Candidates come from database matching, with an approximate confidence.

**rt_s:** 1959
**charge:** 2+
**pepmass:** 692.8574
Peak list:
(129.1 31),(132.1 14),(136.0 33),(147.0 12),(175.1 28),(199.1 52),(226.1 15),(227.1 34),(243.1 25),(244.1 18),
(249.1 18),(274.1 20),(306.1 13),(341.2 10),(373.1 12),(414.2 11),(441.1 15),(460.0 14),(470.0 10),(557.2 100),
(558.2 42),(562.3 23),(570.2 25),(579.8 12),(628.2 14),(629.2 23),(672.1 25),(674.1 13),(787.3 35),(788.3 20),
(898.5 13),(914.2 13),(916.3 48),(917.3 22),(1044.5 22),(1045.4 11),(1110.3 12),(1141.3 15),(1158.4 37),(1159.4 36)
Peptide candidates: {"LINQEDDPSVVR": 0.99}
Formula: C58H97N17O22
Theoretical neutral mass: 1383.6994 Da
Cleavages seen: 9 of 11
Measured neutral mass: 1383.700 Da
Order not fixed by the main ion series: P8-S9
Fragment ions:
175.1 y1
274.1 y2
373.1 y3
557.2 y5
672.1 y6
787.3 y7
916.3 y8
1044.5 y9
1158.4 y10
579.8 y10²⁺
227.1 b2
341.2 b3
199.1 a2
570.2 a5
558.2 y5 M+1
788.3 y7 M+1
917.3 y8 M+1
1045.4 y9 M+1

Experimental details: organism=Xenopus laevis. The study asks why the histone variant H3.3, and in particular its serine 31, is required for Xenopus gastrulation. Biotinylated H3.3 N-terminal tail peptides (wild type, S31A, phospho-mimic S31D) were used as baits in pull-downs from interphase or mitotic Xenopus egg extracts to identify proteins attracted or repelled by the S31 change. Recorded for this sample: material: egg extract; extract: biotinylated H3.3 N-terminal tail peptide pull-down, streptavidin beads. Peptides were produced with trypsin as the protease. Which instrument and fragmentation? Orbitrap Fusion and HCD. MS2 resolution: low (0.5 m/z tolerance).